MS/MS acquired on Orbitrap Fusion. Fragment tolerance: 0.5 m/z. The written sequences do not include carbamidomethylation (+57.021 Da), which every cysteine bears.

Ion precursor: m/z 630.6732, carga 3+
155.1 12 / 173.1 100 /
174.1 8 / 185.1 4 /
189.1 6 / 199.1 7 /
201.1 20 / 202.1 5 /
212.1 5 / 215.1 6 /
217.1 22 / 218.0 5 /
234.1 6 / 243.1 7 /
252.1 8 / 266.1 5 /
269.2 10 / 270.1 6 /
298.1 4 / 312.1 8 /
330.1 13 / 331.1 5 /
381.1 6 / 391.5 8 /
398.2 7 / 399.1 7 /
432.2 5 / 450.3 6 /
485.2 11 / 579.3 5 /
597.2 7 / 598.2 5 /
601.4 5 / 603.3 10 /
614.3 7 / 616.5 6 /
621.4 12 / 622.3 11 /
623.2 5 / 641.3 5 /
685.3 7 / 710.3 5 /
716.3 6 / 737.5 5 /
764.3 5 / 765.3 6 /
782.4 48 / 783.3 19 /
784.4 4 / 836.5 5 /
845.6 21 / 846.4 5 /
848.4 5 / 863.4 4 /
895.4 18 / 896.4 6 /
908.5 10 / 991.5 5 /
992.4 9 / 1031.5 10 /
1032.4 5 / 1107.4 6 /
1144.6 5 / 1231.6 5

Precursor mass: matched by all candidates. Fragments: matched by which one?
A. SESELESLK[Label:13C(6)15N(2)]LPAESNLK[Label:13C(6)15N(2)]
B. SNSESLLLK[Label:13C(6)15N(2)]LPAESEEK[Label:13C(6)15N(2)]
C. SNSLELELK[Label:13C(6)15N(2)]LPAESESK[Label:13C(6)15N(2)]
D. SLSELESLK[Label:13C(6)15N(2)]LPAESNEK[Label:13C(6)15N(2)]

Option D. Match counts for b and y ions: 3 for A, 3 for B, 4 for C and 17 for D.

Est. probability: 0.98
Annotated peaks: 173.1 = a2; 782.4 = y7; 845.6 = y15²⁺; 201.1 = b2; 783.3 = y7 iso1; 895.4 = y8; 330.1 = b6²⁺; 155.1 = y1; 485.2 = y4; 1031.5 = y9; 603.3 = b11²⁺; 398.2 = y3; 685.3 = y6; 597.2 = y5-NH3; 243.1 = y4²⁺; 614.3 = y5; 765.3 = y7-NH3; 616.5 = y11²⁺; 381.1 = y3-NH3; 896.4 = y8 iso1; 1032.4 = y9 iso1; 1231.6 = y11; 764.3 = y7-H2O; 641.3 = b6-H2O; 1144.6 = y10; 266.1 = y2-H2O; 737.5 = y13²⁺